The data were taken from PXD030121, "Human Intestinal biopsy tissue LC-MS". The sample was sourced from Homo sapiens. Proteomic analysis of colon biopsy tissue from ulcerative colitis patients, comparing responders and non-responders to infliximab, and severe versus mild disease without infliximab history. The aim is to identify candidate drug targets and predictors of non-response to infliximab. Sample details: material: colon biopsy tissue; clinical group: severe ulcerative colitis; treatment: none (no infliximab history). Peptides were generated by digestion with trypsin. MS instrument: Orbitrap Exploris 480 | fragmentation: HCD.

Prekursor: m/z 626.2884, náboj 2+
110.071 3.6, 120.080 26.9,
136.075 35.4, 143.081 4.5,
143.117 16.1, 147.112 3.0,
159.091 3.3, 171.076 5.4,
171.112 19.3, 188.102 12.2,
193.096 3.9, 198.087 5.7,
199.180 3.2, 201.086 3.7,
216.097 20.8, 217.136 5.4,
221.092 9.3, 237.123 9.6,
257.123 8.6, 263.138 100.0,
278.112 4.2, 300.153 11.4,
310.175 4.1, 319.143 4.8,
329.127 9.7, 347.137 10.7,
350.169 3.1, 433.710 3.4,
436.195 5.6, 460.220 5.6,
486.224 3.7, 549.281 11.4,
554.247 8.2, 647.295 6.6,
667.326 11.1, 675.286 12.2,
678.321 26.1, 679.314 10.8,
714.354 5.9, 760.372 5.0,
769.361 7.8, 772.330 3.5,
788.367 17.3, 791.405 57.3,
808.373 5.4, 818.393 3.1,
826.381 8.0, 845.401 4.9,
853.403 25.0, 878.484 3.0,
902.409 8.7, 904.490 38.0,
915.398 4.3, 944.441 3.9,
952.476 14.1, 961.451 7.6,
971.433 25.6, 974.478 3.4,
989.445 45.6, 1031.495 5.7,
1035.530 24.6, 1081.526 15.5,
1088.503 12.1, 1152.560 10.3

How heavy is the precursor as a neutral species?
Neutral mass = 2 × (m/z − 1.00728) = 1250.562 Da.

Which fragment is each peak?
{"y2 +PF": 263.138, "y3 +S": 350.169, "y7": 714.354, "y9 +PY": 974.478, "y10 +G": 1031.495, "y11 +G": 1088.503, "b2 +YG": 221.092, "b3 +G": 278.112, "b6 +PYH": 675.286, "b7 +I": 788.367, "b8 +G": 845.401, "b9 +G": 902.409, "b10 +S": 989.445, "b10-H2O": 971.433, "b10-H2O++": 486.224, "a2": 193.096, "a6": 647.295, "a7": 760.372, "a10": 961.451, "internal IG-CO": 143.117, "internal IG": 171.112, "Imm-H": 110.071, "Imm-F": 120.080, "Imm-Y": 136.075}

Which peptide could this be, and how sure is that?
1. YGGPYHIGGSPF [99%]

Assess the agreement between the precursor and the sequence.
Referenced to the computed m/z of 626.2933, the error is -7.8 ppm.